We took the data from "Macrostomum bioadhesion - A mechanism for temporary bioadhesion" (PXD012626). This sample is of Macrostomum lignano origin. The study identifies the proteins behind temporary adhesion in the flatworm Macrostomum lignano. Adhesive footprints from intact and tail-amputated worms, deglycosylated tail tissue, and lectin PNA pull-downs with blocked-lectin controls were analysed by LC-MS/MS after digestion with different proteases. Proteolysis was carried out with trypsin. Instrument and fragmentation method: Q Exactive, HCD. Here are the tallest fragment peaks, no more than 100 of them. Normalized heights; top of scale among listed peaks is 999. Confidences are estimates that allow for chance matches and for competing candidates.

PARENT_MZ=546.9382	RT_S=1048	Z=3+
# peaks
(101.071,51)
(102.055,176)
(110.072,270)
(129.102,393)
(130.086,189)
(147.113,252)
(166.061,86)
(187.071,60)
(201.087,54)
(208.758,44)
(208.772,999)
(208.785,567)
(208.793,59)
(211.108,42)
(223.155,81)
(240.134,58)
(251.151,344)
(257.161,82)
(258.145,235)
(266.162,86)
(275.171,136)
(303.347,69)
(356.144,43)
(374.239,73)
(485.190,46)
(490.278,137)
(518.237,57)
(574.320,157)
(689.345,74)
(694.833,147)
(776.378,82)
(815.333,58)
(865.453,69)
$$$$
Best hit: LHKPEEESDAEVQK [high]
Calculated monoisotopic mass: 1637.7897 Da
Precursor mass error: +1.9 ppm
Cleavages seen: 7 of 13
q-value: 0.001
Order not fixed by the main ion series: L1-H2, K3-E7, A10-E11
Ion assignments: y1 = 147.113, y2 = 275.171, y3 = 374.239, y5 = 574.320, y6 = 689.345, y7 = 776.378, y12(2+) = 694.833, b2 = 251.151, y1-H2O = 129.102, y1-NH3 = 130.086, y2-H2O = 257.161, y2-NH3 = 258.145, a2 = 223.155, internal PEE = 356.144, internal PEEE = 485.190, immonium Q = 101.071, immonium E = 102.055, immonium H = 110.072